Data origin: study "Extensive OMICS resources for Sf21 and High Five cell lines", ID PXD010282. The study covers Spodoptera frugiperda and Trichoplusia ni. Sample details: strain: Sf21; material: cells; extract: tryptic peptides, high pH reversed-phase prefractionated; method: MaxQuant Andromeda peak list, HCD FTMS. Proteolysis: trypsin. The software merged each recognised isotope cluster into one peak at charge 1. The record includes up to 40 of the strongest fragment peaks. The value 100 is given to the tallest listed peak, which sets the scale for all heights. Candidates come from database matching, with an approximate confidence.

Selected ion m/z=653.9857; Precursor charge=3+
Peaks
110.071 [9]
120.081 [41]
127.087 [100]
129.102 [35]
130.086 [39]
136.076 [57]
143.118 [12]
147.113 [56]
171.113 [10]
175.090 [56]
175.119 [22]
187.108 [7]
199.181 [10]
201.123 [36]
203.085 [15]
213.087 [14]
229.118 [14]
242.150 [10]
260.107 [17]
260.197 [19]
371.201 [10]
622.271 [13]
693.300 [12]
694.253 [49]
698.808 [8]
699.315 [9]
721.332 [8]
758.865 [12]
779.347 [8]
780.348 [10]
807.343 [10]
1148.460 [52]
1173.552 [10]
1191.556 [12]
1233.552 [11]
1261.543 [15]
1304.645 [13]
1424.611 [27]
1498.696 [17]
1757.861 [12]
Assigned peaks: 136.076: Imm-Y, 175.090: a2, 147.113: y1, 1148.460: b11, 694.253: b7, 130.086: y1-NH3, 201.123: DL-CO internal, 129.102: y1-H2O, 1424.611: b13, 260.197: y2, 260.107: b3, 203.085: b2, 1261.543: b12, 229.118: DL internal, 1757.861: y15, 143.118: GL-CO internal, 758.865: y12(2+), 1233.552: a12, 171.113: GL internal, 242.150: GLA internal, 807.343: b8, 779.347: a8
Peptide: AMGLAPDLPEDLYYLIK + a calcium ion in place of two protons (+37.947 Da) (site open), good
Organism: Spodoptera frugiperda